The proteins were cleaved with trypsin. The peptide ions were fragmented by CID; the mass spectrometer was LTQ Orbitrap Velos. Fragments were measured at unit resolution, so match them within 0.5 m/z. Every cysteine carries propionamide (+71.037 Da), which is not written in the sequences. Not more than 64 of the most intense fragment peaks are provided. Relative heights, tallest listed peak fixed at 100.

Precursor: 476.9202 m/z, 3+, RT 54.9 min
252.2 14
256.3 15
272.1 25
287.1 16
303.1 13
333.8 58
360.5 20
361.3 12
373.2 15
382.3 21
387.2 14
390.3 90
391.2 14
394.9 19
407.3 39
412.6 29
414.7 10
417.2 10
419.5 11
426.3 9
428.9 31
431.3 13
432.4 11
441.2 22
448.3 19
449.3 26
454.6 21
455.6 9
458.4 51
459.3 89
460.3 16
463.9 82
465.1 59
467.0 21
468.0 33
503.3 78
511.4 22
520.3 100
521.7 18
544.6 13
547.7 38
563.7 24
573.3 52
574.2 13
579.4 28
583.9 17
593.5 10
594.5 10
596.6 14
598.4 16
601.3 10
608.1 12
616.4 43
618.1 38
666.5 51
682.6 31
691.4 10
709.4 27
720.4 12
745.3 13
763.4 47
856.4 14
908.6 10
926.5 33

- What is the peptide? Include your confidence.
  * QLSSSLFYLSQR (prob. 0.99)

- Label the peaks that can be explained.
  - b9++, 520.3
- y3, 390.3
- y7++ or b8++, 463.9
- y4 or b5, 503.3
- y5++, 333.8
- y5, 666.5
- b7, 763.4
- b6, 616.4
- y6++, 407.3
- y7 or b8, 926.5
- b9-H2O++, 511.4
- b7++, 382.3
- b6-H2O, 598.4
- y3-NH3 or b7-H2O++, 373.2
- y3 iso1, 391.2
- y2, 303.1
- y10++, 594.5

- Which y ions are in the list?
  y2, y3, y5, y6 and y10.